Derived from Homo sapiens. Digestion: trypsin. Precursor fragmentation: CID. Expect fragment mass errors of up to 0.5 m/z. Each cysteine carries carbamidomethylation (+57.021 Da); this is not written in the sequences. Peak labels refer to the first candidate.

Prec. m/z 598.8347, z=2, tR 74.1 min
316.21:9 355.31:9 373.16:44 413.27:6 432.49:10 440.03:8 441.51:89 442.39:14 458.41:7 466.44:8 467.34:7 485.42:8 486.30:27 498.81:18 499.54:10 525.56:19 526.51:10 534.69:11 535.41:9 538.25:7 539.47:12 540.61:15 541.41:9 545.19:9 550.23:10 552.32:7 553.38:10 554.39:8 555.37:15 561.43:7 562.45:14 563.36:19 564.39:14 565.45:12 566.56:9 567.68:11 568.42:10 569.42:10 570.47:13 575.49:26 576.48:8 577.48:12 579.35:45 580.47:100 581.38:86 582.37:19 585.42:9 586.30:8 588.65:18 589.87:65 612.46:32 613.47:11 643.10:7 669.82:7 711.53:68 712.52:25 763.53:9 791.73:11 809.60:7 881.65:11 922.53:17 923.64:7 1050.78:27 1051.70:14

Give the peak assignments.
y(5) at 612.46, y(6) at 711.53, y(8) at 881.65, y(8)^2 at 441.51, b(3) at 316.21, b(4) at 373.16, b(5) at 486.30, b(6) at 585.42, b(8) at 809.60, b(9) at 922.53, y(4) or y(10)-18^2 at 525.56, parent-18^2 at 589.87, y(5) M+1 at 613.47, y(6) M+1 at 712.52, b(9) M+1 at 923.64

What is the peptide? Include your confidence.
[+27.9949]-TADGIVSHLKK
Certainty: very likely

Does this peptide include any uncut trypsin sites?
It contains 1, located after K10.